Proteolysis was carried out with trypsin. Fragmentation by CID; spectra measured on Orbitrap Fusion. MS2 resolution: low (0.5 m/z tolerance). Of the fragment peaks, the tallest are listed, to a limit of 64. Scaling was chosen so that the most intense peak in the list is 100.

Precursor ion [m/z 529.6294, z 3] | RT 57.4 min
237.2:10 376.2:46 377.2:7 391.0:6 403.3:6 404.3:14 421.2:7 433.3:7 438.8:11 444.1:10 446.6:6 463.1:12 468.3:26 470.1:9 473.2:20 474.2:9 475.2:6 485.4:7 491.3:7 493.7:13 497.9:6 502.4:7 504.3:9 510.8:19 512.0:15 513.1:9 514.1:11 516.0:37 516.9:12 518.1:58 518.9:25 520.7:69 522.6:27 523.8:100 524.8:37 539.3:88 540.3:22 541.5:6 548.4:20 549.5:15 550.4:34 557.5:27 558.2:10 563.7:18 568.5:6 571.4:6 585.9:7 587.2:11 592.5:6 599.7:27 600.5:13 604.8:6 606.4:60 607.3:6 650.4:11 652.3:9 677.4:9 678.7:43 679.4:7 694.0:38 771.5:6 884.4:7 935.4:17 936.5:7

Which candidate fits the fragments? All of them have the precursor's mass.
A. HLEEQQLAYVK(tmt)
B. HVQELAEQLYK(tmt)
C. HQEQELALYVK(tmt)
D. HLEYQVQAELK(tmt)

The answer is B, HVQELAEQLYK(tmt).

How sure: very high
Identified fragments: 237.2 -> b2; 376.2 -> y1; 377.2 -> y1 M+1; 404.3 -> b7²⁺; 468.3 -> b8²⁺; 516.0 -> b9-H2O²⁺; 523.8 -> precursor-H2O³⁺; 539.3 -> y2; 540.3 -> y2 M+1; 606.4 -> b10²⁺; 652.3 -> y3; 935.4 -> b8; 936.5 -> b8 M+1